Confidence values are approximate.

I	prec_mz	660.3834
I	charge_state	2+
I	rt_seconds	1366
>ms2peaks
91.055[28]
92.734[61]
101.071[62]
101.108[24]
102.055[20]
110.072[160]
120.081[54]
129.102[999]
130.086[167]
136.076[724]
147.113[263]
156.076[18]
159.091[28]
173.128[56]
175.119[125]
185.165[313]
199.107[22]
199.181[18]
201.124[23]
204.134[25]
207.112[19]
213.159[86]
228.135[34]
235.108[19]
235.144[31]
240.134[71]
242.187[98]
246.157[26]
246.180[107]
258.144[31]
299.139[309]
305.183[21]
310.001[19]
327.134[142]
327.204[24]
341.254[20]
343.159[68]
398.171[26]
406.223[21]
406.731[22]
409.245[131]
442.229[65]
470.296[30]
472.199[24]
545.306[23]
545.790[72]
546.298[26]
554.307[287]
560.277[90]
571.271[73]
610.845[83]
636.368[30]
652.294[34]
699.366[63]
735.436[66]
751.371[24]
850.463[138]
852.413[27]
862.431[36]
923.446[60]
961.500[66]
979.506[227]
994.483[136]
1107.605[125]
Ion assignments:
147.113 y1 +K
246.180 y2 +V
409.245 y3 +Y
636.368 y5 +QV
735.436 y6 +V
850.463 y7 +D
979.506 y8 +E
1107.605 y9 +K
554.307 y9²⁺
610.845 y10²⁺ +L
213.159 b2 +VL
341.254 b3 +K
470.296 b4 +E
406.731 b7²⁺ +DVQ
129.102 y1-H2O
130.086 y1-NH3
961.500 y8-H2O
545.306 y9-H2O²⁺
545.790 y9-NH3²⁺
185.165 a2
228.135 VQ internal
240.134 KE-H2O internal
242.187 LK internal
258.144 KE internal
327.204 VQV internal
343.159 DVQ internal
442.229 DVQV internal
472.199 EDVQ internal
101.071 imm Q
101.108 imm K
102.055 imm E
136.076 imm Y
ID: VLKEDVQVYVK
Est. probability: 0.99
Runners-up: none in contention
Chemical formula: C61H102N14O18; Monoisotopic mass: 1318.7497 Da; Mass error: +2.0 ppm; Cleavages seen: 10 of 10; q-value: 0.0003; Residues the ladder does not order: none
Likely also present: YYAATVDMTTGK, 2+, precursor 660.81. Ions: y2 204.134, y3 305.183, b2 327.134, b3 398.171, y6 652.294, y8 852.413, y9 923.446, y10 994.483

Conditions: For digestion, trypsin was used. MS instrument: Q Exactive.